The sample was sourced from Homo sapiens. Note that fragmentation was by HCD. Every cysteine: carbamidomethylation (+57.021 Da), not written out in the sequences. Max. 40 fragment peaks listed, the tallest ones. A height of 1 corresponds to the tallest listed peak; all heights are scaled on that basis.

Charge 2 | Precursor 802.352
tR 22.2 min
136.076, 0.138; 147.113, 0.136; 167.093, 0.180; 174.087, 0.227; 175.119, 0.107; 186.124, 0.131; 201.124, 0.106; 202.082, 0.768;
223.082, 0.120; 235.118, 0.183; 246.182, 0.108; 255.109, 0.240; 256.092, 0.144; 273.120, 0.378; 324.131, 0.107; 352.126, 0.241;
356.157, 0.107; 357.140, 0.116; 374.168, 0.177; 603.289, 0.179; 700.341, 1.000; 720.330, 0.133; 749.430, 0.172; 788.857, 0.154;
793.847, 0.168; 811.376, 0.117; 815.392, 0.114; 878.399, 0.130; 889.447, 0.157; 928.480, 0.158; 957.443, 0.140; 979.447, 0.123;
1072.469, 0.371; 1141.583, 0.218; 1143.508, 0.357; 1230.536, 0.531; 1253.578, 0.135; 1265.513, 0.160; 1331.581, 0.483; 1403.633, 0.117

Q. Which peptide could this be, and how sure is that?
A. NSATSADEQPHIGNY 99%

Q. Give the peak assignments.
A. 136.076 = imm. Y, 174.087 = a2+, 202.082 = b2+, 235.118 = int. PH, 255.109 = b3-H2O+, 256.092 = b3-NH3+, 273.120 = b3+, 356.157 = b4-H2O+, 357.140 = b4-NH3+, 374.168 = b4+, 603.289 = y5+, 700.341 = y6+, 793.847 = prec-NH3++, 811.376 = y7-NH3+, 957.443 = y8+, 1072.469 = y9+, 1143.508 = y10+, 1230.536 = y11+, 1331.581 = y12+

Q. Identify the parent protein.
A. Serine/threonine-protein kinase MARK2 (MARK2, Q7KZI7), residues 39 to 53.